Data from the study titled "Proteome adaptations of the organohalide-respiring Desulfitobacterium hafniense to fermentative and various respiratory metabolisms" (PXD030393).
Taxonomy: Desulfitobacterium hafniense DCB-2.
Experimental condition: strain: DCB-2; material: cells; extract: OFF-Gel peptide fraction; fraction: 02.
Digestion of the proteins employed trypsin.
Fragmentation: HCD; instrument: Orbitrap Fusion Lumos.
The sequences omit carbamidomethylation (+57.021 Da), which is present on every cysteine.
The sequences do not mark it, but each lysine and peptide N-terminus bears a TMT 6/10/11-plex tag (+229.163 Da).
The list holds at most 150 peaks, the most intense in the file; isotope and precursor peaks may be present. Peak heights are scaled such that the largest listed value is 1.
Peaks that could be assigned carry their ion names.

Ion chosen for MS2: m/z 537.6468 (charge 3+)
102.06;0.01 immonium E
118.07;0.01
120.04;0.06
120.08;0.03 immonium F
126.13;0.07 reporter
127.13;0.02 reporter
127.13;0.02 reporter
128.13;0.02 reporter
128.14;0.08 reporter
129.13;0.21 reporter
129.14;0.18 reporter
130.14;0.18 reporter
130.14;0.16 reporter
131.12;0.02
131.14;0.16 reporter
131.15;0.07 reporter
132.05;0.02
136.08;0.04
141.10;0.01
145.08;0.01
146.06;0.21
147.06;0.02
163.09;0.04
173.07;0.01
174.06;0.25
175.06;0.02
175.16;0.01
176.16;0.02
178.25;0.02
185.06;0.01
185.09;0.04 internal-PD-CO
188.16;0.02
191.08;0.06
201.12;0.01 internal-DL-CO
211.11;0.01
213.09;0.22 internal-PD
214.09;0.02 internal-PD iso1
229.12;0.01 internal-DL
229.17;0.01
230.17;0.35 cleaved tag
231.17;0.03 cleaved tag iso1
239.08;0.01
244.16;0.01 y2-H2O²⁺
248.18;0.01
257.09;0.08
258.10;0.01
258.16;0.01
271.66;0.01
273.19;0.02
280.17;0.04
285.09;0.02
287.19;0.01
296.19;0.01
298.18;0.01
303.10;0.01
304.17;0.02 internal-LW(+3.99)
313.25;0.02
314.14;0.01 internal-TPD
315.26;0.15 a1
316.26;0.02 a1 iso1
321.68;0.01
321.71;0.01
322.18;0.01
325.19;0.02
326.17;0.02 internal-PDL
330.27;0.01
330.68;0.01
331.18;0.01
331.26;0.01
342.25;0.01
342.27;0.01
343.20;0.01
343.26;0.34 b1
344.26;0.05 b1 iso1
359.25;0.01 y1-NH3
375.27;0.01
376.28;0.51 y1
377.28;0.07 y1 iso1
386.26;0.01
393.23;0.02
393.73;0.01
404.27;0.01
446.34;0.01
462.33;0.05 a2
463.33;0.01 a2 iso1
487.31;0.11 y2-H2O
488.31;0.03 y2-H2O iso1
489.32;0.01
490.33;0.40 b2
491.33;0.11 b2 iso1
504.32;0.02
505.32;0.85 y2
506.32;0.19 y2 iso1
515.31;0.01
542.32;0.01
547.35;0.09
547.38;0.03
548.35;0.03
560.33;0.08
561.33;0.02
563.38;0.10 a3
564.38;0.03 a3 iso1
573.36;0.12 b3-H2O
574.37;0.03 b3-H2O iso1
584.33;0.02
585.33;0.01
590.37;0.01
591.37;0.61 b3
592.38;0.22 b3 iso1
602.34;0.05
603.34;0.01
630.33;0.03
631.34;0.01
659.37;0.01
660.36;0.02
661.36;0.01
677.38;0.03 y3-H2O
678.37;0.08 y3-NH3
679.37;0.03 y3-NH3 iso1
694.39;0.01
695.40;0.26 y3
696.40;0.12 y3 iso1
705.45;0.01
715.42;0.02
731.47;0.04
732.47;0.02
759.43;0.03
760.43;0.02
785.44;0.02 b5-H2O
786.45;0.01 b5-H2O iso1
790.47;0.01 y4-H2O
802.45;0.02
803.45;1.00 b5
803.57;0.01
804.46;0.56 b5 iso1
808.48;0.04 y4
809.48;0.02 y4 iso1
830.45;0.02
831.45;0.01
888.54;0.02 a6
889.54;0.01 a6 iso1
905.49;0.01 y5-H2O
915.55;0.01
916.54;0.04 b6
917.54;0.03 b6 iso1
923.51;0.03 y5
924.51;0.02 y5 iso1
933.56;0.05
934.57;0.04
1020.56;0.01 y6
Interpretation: IFTPDLW(+3.99)EK (confidence 90%)
Mods: oxidation to kynurenine on W7; Elemental formula: C71[13C]8H121N13[15N]2O20; Intensity explained: 80%; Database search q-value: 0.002; Protein match: Phosphoribosylformylglycinamidine cyclo-ligase (purM, B8FP03); Location: 197-205; Protein's organism: Desulfitobacterium hafniense; Neutral mass: 1609.919 Da